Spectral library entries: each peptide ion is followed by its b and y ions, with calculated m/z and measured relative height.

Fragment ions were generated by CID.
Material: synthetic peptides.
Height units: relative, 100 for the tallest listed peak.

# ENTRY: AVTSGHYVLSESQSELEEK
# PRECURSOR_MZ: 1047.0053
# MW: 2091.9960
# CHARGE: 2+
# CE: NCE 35
moz: 405.20 height: 6 ion: y3
moz: 518.28 height: 17 ion: y4
moz: 553.27 height: 20 ion: b6
moz: 639.81 height: 1 ion: y11 2+
moz: 647.32 height: 5 ion: y5
moz: 680.33 height: 3 ion: b13 2+
moz: 689.34 height: 4 ion: y12 2+
moz: 716.34 height: 53 ion: b7
moz: 734.36 height: 24 ion: y6
moz: 770.87 height: 2 ion: y13 2+
moz: 788.37 height: 4 ion: b15 2+
moz: 815.40 height: 68 ion: b8
moz: 839.40 height: 21 ion: y14 2+
moz: 844.91 height: 3 ion: b16 2+
moz: 862.42 height: 7 ion: y7
moz: 867.91 height: 10 ion: y15 2+
moz: 909.43 height: 2 ion: b17 2+
moz: 911.43 height: 19 ion: y16 2+
moz: 928.49 height: 66 ion: b9
moz: 949.45 height: 51 ion: y8
moz: 961.95 height: 53 ion: y17 2+
moz: 973.95 height: 2 ion: b18 2+
moz: 1011.49 height: 5 ion: y18 2+
moz: 1015.52 height: 16 ion: b10
moz: 1078.49 height: 24 ion: y9
moz: 1144.56 height: 28 ion: b11
moz: 1165.52 height: 100 ion: y10
moz: 1231.60 height: 8 ion: b12
moz: 1278.61 height: 93 ion: y11
moz: 1359.65 height: 17 ion: b13
moz: 1377.67 height: 74 ion: y12
moz: 1446.69 height: 7 ion: b14
moz: 1540.74 height: 55 ion: y13
moz: 1575.73 height: 18 ion: b15
moz: 1677.80 height: 6 ion: y14
moz: 1688.81 height: 17 ion: b16
moz: 1734.82 height: 3 ion: y15
moz: 1817.86 height: 18 ion: b17
moz: 1821.85 height: 2 ion: y16
moz: 1922.90 height: 1 ion: y17
moz: 1946.90 height: 5 ion: b18
//

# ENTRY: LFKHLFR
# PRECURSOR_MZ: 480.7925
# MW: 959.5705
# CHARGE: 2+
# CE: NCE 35
moz: 175.12 height: 5 ion: y1
moz: 261.16 height: 7 ion: b2
moz: 286.67 height: 16 ion: y4 2+
moz: 322.19 height: 10 ion: y2
moz: 350.72 height: 32 ion: y5 2+
moz: 389.25 height: 7 ion: b3
moz: 393.74 height: 3 ion: b6 2+
moz: 424.25 height: 27 ion: y6 2+
moz: 435.27 height: 29 ion: y3
moz: 572.33 height: 100 ion: y4
moz: 639.40 height: 6 ion: b5
moz: 700.43 height: 34 ion: y5
moz: 786.47 height: 5 ion: b6
moz: 847.49 height: 3 ion: y6
//

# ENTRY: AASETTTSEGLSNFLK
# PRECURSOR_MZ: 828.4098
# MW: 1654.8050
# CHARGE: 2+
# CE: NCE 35
moz: 260.20 height: 6 ion: y2
moz: 359.16 height: 5 ion: b4
moz: 407.27 height: 22 ion: y3
moz: 454.25 height: 2 ion: y8 2+
moz: 460.20 height: 9 ion: b5
moz: 521.31 height: 47 ion: y4
moz: 561.25 height: 9 ion: b6
moz: 598.81 height: 3 ion: y11 2+
moz: 608.34 height: 100 ion: y5
moz: 649.34 height: 3 ion: y12 2+
moz: 662.30 height: 11 ion: b7
moz: 713.86 height: 19 ion: y13 2+
moz: 721.42 height: 21 ion: y6
moz: 749.33 height: 18 ion: b8
moz: 757.37 height: 31 ion: y14 2+
moz: 778.45 height: 90 ion: y7
moz: 792.89 height: 3 ion: y15 2+
moz: 878.37 height: 18 ion: b9
moz: 907.49 height: 52 ion: y8
moz: 935.40 height: 9 ion: b10
moz: 994.52 height: 78 ion: y9
moz: 1048.48 height: 41 ion: b11
moz: 1095.57 height: 51 ion: y10
moz: 1135.51 height: 18 ion: b12
moz: 1196.62 height: 41 ion: y11
moz: 1249.55 height: 10 ion: b13
moz: 1297.66 height: 24 ion: y12
moz: 1396.62 height: 11 ion: b14
moz: 1426.71 height: 2 ion: y13
moz: 1509.71 height: 19 ion: b15
moz: 1513.74 height: 2 ion: y14
//

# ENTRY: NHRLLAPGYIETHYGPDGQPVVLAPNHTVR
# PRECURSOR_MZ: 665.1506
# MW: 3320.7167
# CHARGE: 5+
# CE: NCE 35
moz: 252.11 height: 5 ion: b2
moz: 268.16 height: 2 ion: b7 3+
moz: 303.18 height: 2 ion: y8 3+
moz: 317.69 height: 12 ion: b5 2+
moz: 336.20 height: 2 ion: y9 3+
moz: 353.21 height: 28 ion: b6 2+
moz: 362.20 height: 13 ion: y6 2+
moz: 375.24 height: 6 ion: y3
moz: 379.22 height: 2 ion: b10 3+
moz: 397.72 height: 9 ion: y7 2+
moz: 401.57 height: 10 ion: y11 3+
moz: 401.74 height: 15 ion: b7 2+
moz: 408.21 height: 2 ion: b3
moz: 422.23 height: 4 ion: b11 3+
moz: 430.25 height: 5 ion: b8 2+
moz: 454.26 height: 11 ion: y8 2+
moz: 463.27 height: 2 ion: y13 3+
moz: 501.61 height: 12 ion: y14 3+
moz: 503.79 height: 13 ion: y9 2+
moz: 511.78 height: 18 ion: b9 2+
moz: 512.29 height: 16 ion: y4
moz: 521.29 height: 5 ion: b4
moz: 533.96 height: 7 ion: y15 3+
moz: 553.33 height: 9 ion: y10 2+
moz: 555.95 height: 13 ion: b14 3+
moz: 568.32 height: 13 ion: b10 2+
moz: 574.96 height: 11 ion: b15 3+
moz: 601.85 height: 66 ion: y11 2+
moz: 607.32 height: 18 ion: y17 3+
moz: 626.34 height: 18 ion: y5
moz: 632.84 height: 46 ion: b11 2+
moz: 634.38 height: 33 ion: b5
moz: 653.01 height: 27 ion: y18 3+
moz: 683.37 height: 5 ion: b12 2+
moz: 686.69 height: 26 ion: y19 3+
moz: 694.39 height: 9 ion: y13 2+
moz: 705.42 height: 48 ion: b6
moz: 707.35 height: 100 ion: b19 3+
moz: 723.39 height: 70 ion: y6
moz: 729.70 height: 12 ion: y20 3+
moz: 739.70 height: 16 ion: b20 3+
moz: 751.90 height: 15 ion: b13 2+
moz: 767.40 height: 34 ion: y21 3+
moz: 772.72 height: 39 ion: b21 3+
moz: 794.43 height: 33 ion: y7
moz: 800.43 height: 27 ion: y15 2+
moz: 802.47 height: 9 ion: b7
moz: 805.74 height: 33 ion: b22 3+
moz: 821.75 height: 10 ion: y22 3+
moz: 828.94 height: 33 ion: y16 2+
moz: 833.43 height: 11 ion: b14 2+
moz: 840.76 height: 16 ion: y23 3+
moz: 843.44 height: 11 ion: b23 3+
moz: 859.49 height: 10 ion: b8
moz: 861.94 height: 7 ion: b15 2+
moz: 867.12 height: 10 ion: b24 3+
moz: 873.11 height: 51 ion: y24 3+
moz: 896.79 height: 11 ion: y25 3+
moz: 899.47 height: 4 ion: b25 3+
moz: 907.51 height: 20 ion: y8
moz: 910.48 height: 13 ion: y17 2+
moz: 934.48 height: 4 ion: y26 3+
moz: 937.48 height: 2 ion: b26 3+
moz: 967.98 height: 9 ion: b17 2+
moz: 972.18 height: 4 ion: y27 3+
moz: 983.17 height: 2 ion: b27 3+
moz: 996.49 height: 7 ion: b18 2+
moz: 1006.58 height: 15 ion: y9
moz: 1022.55 height: 5 ion: b9
moz: 1024.21 height: 1 ion: y28 3+
moz: 1060.52 height: 57 ion: b19 2+
moz: 1069.90 height: 1 ion: y29 3+
moz: 1150.59 height: 2 ion: y21 2+
moz: 1158.58 height: 7 ion: b21 2+
moz: 1202.70 height: 2 ion: y11
moz: 1208.11 height: 2 ion: b22 2+
//